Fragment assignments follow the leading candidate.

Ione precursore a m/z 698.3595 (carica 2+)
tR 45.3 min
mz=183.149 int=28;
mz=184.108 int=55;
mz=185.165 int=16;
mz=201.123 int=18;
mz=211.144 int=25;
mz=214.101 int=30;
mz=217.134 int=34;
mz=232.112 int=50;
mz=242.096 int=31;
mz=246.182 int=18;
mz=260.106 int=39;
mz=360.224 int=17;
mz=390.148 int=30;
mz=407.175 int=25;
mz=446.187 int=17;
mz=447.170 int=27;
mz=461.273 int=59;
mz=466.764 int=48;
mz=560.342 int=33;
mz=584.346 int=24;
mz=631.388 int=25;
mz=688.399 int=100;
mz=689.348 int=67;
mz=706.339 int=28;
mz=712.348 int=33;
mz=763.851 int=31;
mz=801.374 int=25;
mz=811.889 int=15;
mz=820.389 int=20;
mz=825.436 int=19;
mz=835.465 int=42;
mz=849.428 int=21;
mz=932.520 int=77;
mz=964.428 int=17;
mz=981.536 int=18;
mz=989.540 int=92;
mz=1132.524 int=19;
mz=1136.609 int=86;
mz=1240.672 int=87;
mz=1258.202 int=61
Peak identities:
201.123  int(VT)
232.112  a2+
242.096  b2-H2O+
246.182  y2+
260.106  b2+
360.224  y3+
390.148  b3-NH3+
407.175  b3+
446.187  b4-H2O+
447.170  b4-NH3+
461.273  y4+
466.764  y9++
560.342  y5+
688.399  y7+
689.348  p-H2O++
835.465  y8+
932.520  y9+
989.540  y10+
1132.524  b11-H2O+
1136.609  y11+
Rank 1: QMFGPFGAVTNVK
Certainty: confident, 99%
Mods: none
Chemical formula: C64H98N16O17S
Calculated mass: 1394.7017 Da
Mass error: +2.0 ppm
Bonds covered: 9 of 12
Observed mass: 1394.704 Da

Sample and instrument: The origin of the sample is Homo sapiens. Sample details: run type: fraction series; material: cell lysate tryptic digest; method: 2D SCX-RP UHPLC-MS/MS, short gradients; fraction: SCX 50 mM salt step. Fragmentation used: HCD.